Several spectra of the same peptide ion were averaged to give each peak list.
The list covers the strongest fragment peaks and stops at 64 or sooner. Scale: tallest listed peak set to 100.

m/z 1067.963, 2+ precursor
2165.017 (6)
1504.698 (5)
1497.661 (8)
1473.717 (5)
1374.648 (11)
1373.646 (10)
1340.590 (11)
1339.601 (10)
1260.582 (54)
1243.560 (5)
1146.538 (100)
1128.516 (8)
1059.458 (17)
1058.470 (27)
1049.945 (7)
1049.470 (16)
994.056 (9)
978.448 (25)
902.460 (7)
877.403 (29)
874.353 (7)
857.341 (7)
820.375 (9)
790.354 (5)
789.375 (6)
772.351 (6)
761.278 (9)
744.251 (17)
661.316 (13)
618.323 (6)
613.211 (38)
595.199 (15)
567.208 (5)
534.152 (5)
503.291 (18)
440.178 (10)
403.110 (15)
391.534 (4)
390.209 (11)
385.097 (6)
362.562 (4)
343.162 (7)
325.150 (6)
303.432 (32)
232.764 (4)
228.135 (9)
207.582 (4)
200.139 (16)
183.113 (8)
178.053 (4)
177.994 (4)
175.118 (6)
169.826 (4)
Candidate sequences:
  QVDDGDMIN(deam)PATGSDDLGGTR, 0.99
Modifications: deamidation on N9; Elemental formula: C84H135N25O38S; Cleavages seen: 13 of 20; Order not fixed by the main ion series: Q1-V2, D4-M7, S14-D15, G18-T20
Ion assignments: 1146.538 y12, 613.211 b6-17, 877.403 y9, 978.448 y10, 503.291 y5, 744.251 b7-17, 1059.458 parent-17(2+), 1049.470 y11, 200.139 a2, 403.110 internal-DDGD, 390.209 y4, 1374.648 y14, 440.178 b4-18, 761.278 b7, 820.375 y8, 228.135 b2, 1128.516 y12-18, 874.353 b8, 857.341 b8-17, 343.162 b3, 175.118 y1, 618.323 y6, 325.150 b3-18, 1243.560 y13-18

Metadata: This sample is of Escherichia coli origin. The method of fragmentation was HCD.